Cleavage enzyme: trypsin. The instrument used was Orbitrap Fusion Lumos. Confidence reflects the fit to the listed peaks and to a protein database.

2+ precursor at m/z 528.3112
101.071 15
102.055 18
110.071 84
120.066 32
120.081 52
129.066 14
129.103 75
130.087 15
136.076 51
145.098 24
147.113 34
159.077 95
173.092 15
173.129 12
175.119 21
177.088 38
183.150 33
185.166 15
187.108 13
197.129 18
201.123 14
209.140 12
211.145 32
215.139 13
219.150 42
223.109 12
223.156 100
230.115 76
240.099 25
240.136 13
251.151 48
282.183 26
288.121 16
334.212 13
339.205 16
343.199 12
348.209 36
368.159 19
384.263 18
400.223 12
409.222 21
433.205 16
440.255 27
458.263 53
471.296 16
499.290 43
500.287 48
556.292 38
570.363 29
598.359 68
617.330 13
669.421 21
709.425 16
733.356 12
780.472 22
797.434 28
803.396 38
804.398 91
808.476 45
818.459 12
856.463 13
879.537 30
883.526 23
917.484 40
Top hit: VDKGVVPLAGT
Conf.: very high
Modifications: none | Precursor mass error: +5.3 ppm | Explained intensity: 33% | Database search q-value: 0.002 | Peptide ends: one end was not made by the enzyme | Order taken from the database: V1-K3, L8-A9
What each peak is:
102.055 y1-H2O+
120.066 y1+
159.077 y2-H2O+
177.088 y2+
187.108 a2+
230.115 y3-H2O+
282.183 internal PLA
339.205 b7-H2O++
343.199 b3+
348.209 b7++
384.263 internal KGVV
400.223 b4+
440.255 y5-H2O+
458.263 y5+
471.296 a5+
499.290 b5+
570.363 a6+
598.359 b6+
879.537 b9+